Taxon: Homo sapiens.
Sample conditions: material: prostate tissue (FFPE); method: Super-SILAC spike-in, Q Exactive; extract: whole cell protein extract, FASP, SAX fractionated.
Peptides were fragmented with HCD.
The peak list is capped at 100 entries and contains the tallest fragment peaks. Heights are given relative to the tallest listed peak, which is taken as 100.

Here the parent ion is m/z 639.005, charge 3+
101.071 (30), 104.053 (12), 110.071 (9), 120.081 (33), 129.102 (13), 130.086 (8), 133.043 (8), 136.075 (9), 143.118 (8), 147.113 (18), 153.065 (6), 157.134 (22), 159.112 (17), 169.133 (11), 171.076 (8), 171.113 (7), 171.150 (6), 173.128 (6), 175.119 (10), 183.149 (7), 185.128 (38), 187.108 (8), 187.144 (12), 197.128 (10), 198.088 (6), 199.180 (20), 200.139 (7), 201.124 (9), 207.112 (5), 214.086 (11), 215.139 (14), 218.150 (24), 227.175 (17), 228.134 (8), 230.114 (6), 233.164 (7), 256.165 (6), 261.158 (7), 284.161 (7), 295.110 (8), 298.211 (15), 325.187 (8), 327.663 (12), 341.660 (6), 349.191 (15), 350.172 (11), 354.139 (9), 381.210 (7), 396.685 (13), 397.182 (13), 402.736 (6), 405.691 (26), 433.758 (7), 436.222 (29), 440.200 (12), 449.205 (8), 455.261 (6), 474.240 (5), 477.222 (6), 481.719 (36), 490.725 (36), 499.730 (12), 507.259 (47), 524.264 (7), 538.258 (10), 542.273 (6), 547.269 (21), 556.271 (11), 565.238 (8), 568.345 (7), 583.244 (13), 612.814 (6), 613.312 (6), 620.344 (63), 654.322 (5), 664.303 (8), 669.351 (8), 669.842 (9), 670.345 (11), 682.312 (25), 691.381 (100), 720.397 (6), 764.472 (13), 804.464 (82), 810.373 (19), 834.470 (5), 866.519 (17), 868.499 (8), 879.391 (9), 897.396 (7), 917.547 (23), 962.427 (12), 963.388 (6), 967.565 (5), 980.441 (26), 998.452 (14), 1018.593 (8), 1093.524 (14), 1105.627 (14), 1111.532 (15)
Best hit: TN[Deamidated]HTQVQSTLLALASMAK
Conf.: likely
Other candidates: TNHTQ[Deamidated]VQSTLLALASMAK, long shot
From protein: Calponin-1 (CNN1, P51911)
Protein positions: 115-132
Measured neutral mass: 1913.993 Da
Peaks accounted for (first sequence): y7 at 691.381; y8 at 804.464; y6 at 620.344; y5 at 507.259; internal LA at 185.128; b9-H2O^2 at 490.725; imm Q at 101.071; y4 at 436.222; b9-H2O at 980.441; b7^2 at 405.691; b6 at 682.312; y2 at 218.150; y9 at 917.547; internal LA-CO at 157.134; b10-H2O^2 at 547.269; internal LL-CO at 199.180; b7 at 810.373; y1 at 147.113; internal LL at 227.175; internal LLA at 298.211; b10 at 1111.532; y3 at 349.191; b9 at 998.452; b10-H2O at 1093.524; y11 at 1105.627; internal TL at 215.139; b5 at 583.244; y1-H2O at 129.102; b7-H2O^2 at 396.685; b8-H2O^2 at 440.200; b9^2 at 499.730; internal TL-CO at 187.144; imm M at 104.053; b10^2 at 556.271; internal TL-H2O at 197.128; b8-H2O at 879.391; b3 at 354.139; imm H at 110.071; y2-NH3 at 201.124; b6-H2O at 664.303; y1-NH3 at 130.086; b5-H2O at 565.238; b8^2 at 449.205; y10 at 1018.593; internal QV at 228.134; y2-H2O at 200.139; b8 at 897.396; b11^2+i at 613.312; b6^2 at 341.660; b11^2 at 612.814; internal TQ at 230.114; y8^2 at 402.736; internal ALA at 256.165; a6 at 654.322